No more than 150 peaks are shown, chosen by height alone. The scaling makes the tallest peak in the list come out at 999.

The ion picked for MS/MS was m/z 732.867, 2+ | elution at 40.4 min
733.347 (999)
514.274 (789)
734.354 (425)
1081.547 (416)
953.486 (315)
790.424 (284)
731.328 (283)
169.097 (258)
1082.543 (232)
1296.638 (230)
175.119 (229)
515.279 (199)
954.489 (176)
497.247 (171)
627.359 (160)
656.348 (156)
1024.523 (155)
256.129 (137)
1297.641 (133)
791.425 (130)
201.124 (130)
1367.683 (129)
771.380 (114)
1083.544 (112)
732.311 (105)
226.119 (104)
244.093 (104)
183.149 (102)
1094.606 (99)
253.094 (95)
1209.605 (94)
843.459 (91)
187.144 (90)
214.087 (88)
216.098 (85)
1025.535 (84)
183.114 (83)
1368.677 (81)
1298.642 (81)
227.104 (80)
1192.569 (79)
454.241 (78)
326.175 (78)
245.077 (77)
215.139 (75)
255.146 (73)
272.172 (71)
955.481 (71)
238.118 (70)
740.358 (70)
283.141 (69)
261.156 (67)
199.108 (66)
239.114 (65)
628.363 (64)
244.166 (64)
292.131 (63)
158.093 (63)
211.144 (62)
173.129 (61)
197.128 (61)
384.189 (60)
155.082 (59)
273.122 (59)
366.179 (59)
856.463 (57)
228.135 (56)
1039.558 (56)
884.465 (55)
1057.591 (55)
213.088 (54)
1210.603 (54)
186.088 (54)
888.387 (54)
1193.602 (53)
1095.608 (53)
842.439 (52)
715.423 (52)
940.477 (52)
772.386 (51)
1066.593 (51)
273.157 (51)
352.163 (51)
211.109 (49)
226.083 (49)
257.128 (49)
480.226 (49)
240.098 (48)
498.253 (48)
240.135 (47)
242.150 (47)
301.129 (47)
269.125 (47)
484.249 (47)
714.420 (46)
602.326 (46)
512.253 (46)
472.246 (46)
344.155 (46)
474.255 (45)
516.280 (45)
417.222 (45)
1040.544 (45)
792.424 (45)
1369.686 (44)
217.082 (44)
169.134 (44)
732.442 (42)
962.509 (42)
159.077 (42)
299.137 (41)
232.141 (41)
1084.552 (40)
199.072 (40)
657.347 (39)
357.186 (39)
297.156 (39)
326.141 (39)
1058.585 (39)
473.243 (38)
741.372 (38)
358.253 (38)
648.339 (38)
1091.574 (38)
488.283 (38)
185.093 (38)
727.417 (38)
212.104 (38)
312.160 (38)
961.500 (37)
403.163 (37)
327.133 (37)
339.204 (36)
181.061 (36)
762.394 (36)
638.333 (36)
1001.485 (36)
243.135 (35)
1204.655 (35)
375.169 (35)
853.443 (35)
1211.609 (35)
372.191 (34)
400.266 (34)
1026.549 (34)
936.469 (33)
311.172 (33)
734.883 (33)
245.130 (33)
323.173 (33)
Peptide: PASQGAYYIPGQGR, probability 99%
Modified residues: none; Chemical formula: C65H97N19O20; Matched intensity: 48%; Bonds covered: 12 of 13; From protein: Eukaryotic translation initiation factor 4 gamma 1 (EIF4G1, Q04637); Location: 97-110; Measured neutral mass: 1463.719 Da
Assignments: 514.274: y5, 1081.547: y10, 953.486: y8, 790.424: y7, 169.097: b2, 1082.543: y10 13C, 1296.638: y12, 175.119: y1, 515.279: y5 13C, 954.489: y8 13C, 497.247: y5-NH3, 627.359: y6, 1024.523: y9, 256.129: b3, 1297.641: y12 13C, 791.425: y7 13C, 1367.683: y13, 1083.544: y10 13C2, 183.149: IP-CO internal, 1209.605: y11, 216.098: SQ internal, 1025.535: y9 13C, 1368.677: y13 13C, 1298.642: y12 13C2, 1192.569: y11-NH3, 238.118: b3-H2O, 283.141: PGQ internal, 628.363: y6 13C, 292.131: GAY internal, 158.093: y1-NH3, 211.144: IP internal, 384.189: b4, 155.082: PG internal, 273.122: SQG internal, 366.179: b4-H2O, 228.135: a3, 1210.603: y11 13C, 186.088: QG internal, 257.128: QGA internal, 498.253: y5-NH3 13C, 484.249: a6, 512.253: b6, 344.155: ASQG internal, 516.280: y5 13C2, 417.222: y4, 792.424: y7 13C2, 1369.686: y13 13C2, 159.077: AS internal, 299.137: YY-CO internal, 232.141: y2, 1084.552: y10 13C3, 327.133: YY internal, 1211.609: y11 13C2, 936.469: y8-NH3

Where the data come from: Species of origin: Homo sapiens. Experimental condition: extract: multiplexed inhibitor bead enrichment, on-bead trypsin digestion; method: Q Exactive LC-MS/MS. The method of fragmentation was HCD.